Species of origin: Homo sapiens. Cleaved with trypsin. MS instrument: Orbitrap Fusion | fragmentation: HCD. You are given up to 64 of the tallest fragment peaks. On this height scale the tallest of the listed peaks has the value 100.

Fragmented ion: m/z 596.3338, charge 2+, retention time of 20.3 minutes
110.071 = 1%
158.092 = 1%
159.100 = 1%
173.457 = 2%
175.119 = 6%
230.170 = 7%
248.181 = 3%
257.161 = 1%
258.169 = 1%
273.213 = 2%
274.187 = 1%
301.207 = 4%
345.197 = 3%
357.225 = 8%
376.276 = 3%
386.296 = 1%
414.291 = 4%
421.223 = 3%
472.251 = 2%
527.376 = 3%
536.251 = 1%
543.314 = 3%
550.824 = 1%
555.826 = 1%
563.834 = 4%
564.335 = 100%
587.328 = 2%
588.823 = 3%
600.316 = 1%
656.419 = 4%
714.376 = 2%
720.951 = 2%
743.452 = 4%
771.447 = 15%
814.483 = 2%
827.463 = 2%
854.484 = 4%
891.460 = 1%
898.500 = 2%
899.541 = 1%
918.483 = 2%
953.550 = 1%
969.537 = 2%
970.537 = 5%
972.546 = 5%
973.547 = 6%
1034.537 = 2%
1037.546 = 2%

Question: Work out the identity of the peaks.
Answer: 175.119 y1 +R, 274.187 y2 +V, 421.223 y3 +M[+15.9949], 536.251 y4 +D, 891.460 y7 +ILE, 301.207 b1 +[+229.1629]-A, 414.291 b2 +I, 527.376 b3 +L, 656.419 b4 +E, 771.447 b5 +D, 918.483 b6 +M[+15.9949], 158.092 y1-NH3, 257.161 y2-NH3, 357.225 y3-CH4SO, 472.251 y4-CH4SO, 714.376 y6-CH4SO, 827.463 y7-CH4SO, 854.484 b6-CH4SO, 953.550 b7-CH4SO, 273.213 a1, 386.296 a2, 743.452 a5, 564.335 precursor-CH4SO^2, 587.328 precursor-H2O^2, 230.170 intact tag

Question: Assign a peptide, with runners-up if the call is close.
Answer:
1. [+229.1629]-AILEDM[+15.9949]VR - confident, 99%

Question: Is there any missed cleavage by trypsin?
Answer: The peptide contains none.

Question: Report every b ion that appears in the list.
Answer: b1, b2, b3, b4, b5 and b6.

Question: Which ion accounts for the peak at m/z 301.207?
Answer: m/z 301.207 is labelled b1, which refers to the first residue (A), charge 1+.